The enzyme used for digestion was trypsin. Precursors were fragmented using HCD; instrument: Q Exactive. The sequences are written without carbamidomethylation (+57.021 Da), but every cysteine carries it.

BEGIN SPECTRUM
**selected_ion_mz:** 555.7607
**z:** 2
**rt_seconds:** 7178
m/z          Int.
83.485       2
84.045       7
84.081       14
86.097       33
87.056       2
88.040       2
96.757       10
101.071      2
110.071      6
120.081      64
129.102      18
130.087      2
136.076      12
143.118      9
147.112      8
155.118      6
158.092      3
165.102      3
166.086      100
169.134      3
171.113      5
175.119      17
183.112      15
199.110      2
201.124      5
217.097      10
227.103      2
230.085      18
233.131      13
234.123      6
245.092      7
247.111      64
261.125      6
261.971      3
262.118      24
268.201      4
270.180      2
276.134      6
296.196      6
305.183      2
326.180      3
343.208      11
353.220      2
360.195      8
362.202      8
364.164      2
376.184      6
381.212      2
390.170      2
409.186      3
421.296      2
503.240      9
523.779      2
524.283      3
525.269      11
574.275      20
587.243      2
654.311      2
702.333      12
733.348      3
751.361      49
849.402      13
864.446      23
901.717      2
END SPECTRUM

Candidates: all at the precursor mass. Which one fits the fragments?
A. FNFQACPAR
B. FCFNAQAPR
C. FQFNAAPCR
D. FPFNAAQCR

Choice A, FNFQACPAR.

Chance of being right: 0.99
Labelled peaks:
immonium F	120.08
b2	262.12
y5	574.28
y1	175.12
y7	849.40
y6	702.33
y3	343.21
y4	503.24
immonium Q-NH3	84.05
b2-NH3	245.09
a2	234.12
b3	409.19
y1-NH3	158.09
y3-NH3	326.18
immonium N	87.06
immonium Q	101.07
Probably mixed in: VM(+15.99)LPEYGGTK, 2+, precursor 555.78. Ions: y1 147.11, b2 247.11, y3 305.18, b3 360.20, y4 362.20, y5 525.27, y6 654.31, y7 751.36, y8 864.45